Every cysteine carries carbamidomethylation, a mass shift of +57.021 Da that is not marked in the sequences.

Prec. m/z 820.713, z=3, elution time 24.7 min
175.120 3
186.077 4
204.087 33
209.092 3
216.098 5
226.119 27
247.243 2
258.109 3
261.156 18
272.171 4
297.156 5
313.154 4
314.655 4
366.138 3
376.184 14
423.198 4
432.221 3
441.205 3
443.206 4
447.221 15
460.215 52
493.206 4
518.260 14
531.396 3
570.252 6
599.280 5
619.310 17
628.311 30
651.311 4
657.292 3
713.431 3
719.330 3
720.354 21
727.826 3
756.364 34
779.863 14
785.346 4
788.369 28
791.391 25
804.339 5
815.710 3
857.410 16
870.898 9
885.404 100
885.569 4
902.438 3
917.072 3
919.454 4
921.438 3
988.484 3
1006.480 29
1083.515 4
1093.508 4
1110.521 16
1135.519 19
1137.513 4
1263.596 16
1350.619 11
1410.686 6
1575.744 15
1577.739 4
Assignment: RSSEPAQEPQSQESQATTAADNK
Chance of being right: 0.99
Matched intensity: 84% | Backbone bonds with an ion: 16 of 22 | Taxon: Giardia intestinalis | Peptide ends: one end was not made by the enzyme
Ions assigned:
175.120 3 none
186.077 4 none
204.087 33 none
209.092 3 none
216.098 5 int(QS)
226.119 27 int(PQ)
247.243 2 none
258.109 3 int(QE)
261.156 18 y2
272.171 4 none
297.156 5 int(PAQ)
313.154 4 none
314.655 4 b6^2+
366.138 3 none
376.184 14 y3
423.198 4 none
432.221 3 a4
441.205 3 none
443.206 4 b8^2+
447.221 15 y4
460.215 52 b4
493.206 4 none
518.260 14 y5
531.396 3 none
570.252 6 int(PQSQE)
599.280 5 b11^2+
619.310 17 y6
628.311 30 b6
651.311 4 int(PAQEPQ)
657.292 3 none
713.431 3 none
719.330 3 b13-NH3^2+
720.354 21 y7
727.826 3 b13^2+
756.364 34 b7
779.863 14 y15-NH3^2+
785.346 4 none
788.369 28 y15^2+
791.391 25 y8
804.339 5 none
815.710 3 none
857.410 16 a8
870.898 9 b16^2+
885.404 100 b8
885.569 4 none
902.438 3 y9-NH3
917.072 3 none
919.454 4 y9
921.438 3 none
988.484 3 y10-H2O
1006.480 29 y10
1083.515 4 none
1093.508 4 b10-NH3
1110.521 16 b10
1135.519 19 y11
1137.513 4 none
1263.596 16 y12
1350.619 11 y13
1410.686 6 none
1575.744 15 y15
1577.739 4 none

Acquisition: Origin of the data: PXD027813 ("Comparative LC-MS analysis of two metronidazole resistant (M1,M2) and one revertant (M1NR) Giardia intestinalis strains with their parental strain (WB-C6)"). The sample derives from Giardia lamblia ATCC 50803. Conditions of this sample: material: trophozoite cells; medium: TYI-S-33; strain: WB-C6; genotype: parental, metronidazole sensitive. Digestion enzyme: trypsin. Instrument and fragmentation method: Q Exactive Plus, HCD.